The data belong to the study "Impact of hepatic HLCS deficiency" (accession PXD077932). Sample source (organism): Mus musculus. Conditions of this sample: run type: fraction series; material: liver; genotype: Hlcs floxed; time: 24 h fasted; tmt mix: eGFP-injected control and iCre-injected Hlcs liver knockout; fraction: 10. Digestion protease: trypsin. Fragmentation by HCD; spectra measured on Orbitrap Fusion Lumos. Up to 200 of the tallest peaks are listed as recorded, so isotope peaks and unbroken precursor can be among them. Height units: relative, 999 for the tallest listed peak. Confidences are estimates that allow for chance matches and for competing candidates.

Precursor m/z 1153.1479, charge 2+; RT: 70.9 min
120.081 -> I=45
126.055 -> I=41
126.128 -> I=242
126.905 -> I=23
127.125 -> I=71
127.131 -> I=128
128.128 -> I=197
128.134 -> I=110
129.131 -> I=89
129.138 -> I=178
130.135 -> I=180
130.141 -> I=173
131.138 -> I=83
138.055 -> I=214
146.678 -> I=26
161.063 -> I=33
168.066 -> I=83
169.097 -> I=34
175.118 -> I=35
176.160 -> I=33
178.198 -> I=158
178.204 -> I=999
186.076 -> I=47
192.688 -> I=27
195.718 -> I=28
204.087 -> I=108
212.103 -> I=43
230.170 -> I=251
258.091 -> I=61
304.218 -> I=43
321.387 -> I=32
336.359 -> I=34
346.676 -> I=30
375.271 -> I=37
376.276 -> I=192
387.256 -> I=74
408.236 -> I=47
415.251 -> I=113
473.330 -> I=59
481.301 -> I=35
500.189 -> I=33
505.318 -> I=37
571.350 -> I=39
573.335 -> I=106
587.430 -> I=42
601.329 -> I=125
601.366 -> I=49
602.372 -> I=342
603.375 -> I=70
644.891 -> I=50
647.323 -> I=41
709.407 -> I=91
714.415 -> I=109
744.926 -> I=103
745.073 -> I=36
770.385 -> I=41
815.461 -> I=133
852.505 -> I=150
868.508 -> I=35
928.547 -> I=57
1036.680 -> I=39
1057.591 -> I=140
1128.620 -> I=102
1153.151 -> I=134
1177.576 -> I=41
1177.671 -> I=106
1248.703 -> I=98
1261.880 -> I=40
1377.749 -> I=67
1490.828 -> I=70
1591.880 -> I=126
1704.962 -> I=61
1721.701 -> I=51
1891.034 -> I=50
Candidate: [TMT6plex]-GQWLTLEAPLDTINVHLR
Confidence: 0.99
Other contenders: -
Modifications: a TMT 6/10/11-plex tag on the N-terminus | Molecular formula: C102[13C]4H170N27[15N]O29 | Calculated mass: 2304.2793 Da | Precursor error: +0.8 ppm | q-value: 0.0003 | Source protein: Lysosomal alpha-glucosidase (Gaa, P70699)
Ions assigned: tag reporter (126.13); tag reporter (127.13); tag reporter (127.13); tag reporter (128.13); tag reporter (128.13); tag reporter (129.13); tag reporter (129.14); tag reporter (130.14); tag reporter (130.14); tag reporter (131.14); y1 (175.12); intact tag (230.17); a2 (387.26); y3-NH3 (408.24); b2 (415.25); a3 (573.34); b3 (601.33); b4 (714.42); b5 (815.46); y7 (852.51); b6 (928.55); b7 (1057.59); b8 (1128.62); p++ (1153.15); y10 (1177.67); y11 (1248.70); y12 (1377.75); y13 (1490.83); y14 (1591.88); y15 (1704.96); y16 (1891.03)